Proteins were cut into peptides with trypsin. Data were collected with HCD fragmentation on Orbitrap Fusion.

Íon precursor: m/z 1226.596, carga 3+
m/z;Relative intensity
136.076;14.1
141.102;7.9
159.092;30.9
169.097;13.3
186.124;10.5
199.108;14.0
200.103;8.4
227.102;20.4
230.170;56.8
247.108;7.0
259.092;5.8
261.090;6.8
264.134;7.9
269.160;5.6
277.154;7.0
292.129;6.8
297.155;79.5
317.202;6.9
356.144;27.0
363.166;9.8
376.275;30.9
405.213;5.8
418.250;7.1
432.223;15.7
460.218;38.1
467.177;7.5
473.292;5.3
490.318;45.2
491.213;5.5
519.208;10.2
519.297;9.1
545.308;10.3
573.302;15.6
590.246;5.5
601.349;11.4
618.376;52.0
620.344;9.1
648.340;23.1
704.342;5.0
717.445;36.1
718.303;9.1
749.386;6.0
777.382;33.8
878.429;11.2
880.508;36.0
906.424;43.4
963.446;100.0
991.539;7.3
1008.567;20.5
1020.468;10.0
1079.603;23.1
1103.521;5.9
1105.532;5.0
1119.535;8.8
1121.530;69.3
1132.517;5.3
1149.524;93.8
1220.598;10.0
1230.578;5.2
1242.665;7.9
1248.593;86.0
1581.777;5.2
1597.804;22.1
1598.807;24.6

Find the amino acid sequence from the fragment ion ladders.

Given a precursor m/z of 1226.596 and a charge of 3+, the neutral mass equals 3676.766 Da.

y series, read from the C-terminus, beginning at water plus a proton (19.018):
y1 376.275: +357.257 = K(+229.16)
y2 490.318: +114.043 = N
y3 618.376: +128.058 = Q
y4 717.445: +99.069 = V
y5 880.508: +163.063 = Y
y6 1008.567: +128.059 = Q
y7 1079.603: +71.036 = A
y8 1242.665: +163.062 = Y
y? 1597.804: +355.139 = a stretch that the mass alone does not identify
From the last y ion to the intact peptide (MH+): 2079.97 = a stretch that the mass alone does not identify

Stepping through the b ions from the N-terminus, beginning from a proton (1.007):
b1 317.202: +316.195 = S with the terminal +229.16
b2 418.250: +101.048 = T
b3 519.297: +101.047 = T
b4 648.340: +129.043 = E
b5 777.382: +129.042 = E
b6 906.424: +129.042 = E
b7 963.446: +57.022 = G
b8 1149.524: +186.078 = W
b9 1248.593: +99.069 = V

Given the precursor mass, the b ion at 1248.593 and the y ion at 1597.804 break bonds that are 832.38 apart: a stretch that the mass alone does not identify

So far the sequence reads [TMT6plex]-STTEEEGWV[832.38 Da][355.139 Da]YAQYVQNK[TMT6plex], with masses in place of the unread parts.

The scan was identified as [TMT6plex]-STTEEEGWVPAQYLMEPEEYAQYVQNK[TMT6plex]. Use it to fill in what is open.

832.38: PAQYLME, 832.379 by calculation
355.139: PEE, 355.138 by calculation
Whole peptide: calculated 3676.765 Da, measured 3676.766.

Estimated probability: 99%
What each peak is:
- 376.275: y1
- 490.318: y2
- 618.376: y3
- 717.445: y4
- 880.508: y5
- 1008.567: y6
- 1079.603: y7
- 1242.665: y8
- 1597.804: y11
- 317.202: b1
- 418.250: b2
- 519.297: b3
- 648.340: b4
- 777.382: b5
- 906.424: b6
- 963.446: b7
- 1149.524: b8
- 1248.593: b9
- 473.292: y2-NH3
- 601.349: y3-NH3
- 991.539: y6-NH3
- 1230.578: b9-H2O
- 620.344: a4
- 749.386: a5
- 878.429: a6
- 1121.530: a8
- 1220.598: precursor-H2O³⁺
- 141.102: internal-PA-CO
- 169.097: internal-PA
- 199.108: internal-EP-CO
- 200.103: internal-AQ
- 227.102: internal-EP
- 259.092: internal-EE
- 261.090: internal-ME
- 264.134: internal-QY-CO
- 277.154: internal-YL
- 292.129: internal-QY
- 297.155: internal-PAQ
- 356.144: internal-EPE
- 363.166: internal-AQY
- 405.213: internal-QYL
- 460.218: internal-PAQY
- 519.208: internal-PEEY
- 573.302: internal-PAQYL
- 590.246: internal-PEEYA
- 704.342: internal-PAQYLM
- 718.303: internal-PEEYAQ
- 136.076: imm Y
- 159.092: imm W
- 230.170: intact tag
- 1598.807: y11 M+1